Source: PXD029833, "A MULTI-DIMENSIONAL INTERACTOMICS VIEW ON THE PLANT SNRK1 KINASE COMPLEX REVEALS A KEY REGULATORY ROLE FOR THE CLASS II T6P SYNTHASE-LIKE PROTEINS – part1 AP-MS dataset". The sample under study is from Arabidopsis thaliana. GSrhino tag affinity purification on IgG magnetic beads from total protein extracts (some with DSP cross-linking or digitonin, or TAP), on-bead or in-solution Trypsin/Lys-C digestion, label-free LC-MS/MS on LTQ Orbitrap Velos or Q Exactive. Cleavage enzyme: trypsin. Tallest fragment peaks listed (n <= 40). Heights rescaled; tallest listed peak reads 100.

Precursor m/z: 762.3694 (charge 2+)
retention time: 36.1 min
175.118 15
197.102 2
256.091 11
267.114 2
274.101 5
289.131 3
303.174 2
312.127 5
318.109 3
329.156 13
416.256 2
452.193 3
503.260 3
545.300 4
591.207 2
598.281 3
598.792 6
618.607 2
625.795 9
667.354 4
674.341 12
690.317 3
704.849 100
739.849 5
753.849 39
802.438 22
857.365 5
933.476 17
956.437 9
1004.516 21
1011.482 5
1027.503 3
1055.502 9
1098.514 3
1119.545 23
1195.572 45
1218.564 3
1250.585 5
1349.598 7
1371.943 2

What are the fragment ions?
175.12 [y(1)+ +R], 667.35 [y(5)+], 1011.48 [y(9)+], 1098.51 [y(10)+ +S], 1195.57 [y(11)+ +P], 598.28 [y(11)++], 704.85 [y(13)++ +GR], 329.16 [b(3)+ +N[Deamidated]GR], 857.37 [b(9)+], 956.44 [b(10)+ +V], 1055.50 [b(11)+ +V], 1218.56 [b(12)+ +Y], 1349.60 [b(13)+ +M], 289.13 [y(2)-NH3+], 452.19 [y(3)-NH3+], 312.13 [b(3)-NH3+], 1027.50 [a(11)+], 753.85 [precursor-NH3++]

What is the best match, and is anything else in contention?
N[Deamidated]GRPSGSAEVVYMR
Probability: 0.99
Also possible: none found

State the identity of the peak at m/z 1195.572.
m/z: 1195.572 | Ion: y(11)+ | Description: the last 11 residues (PSGSAEVVYMR), charge 1+

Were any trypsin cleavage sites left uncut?
No site was missed.

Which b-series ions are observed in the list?
b3, b9, b10, b11, b12 and b13.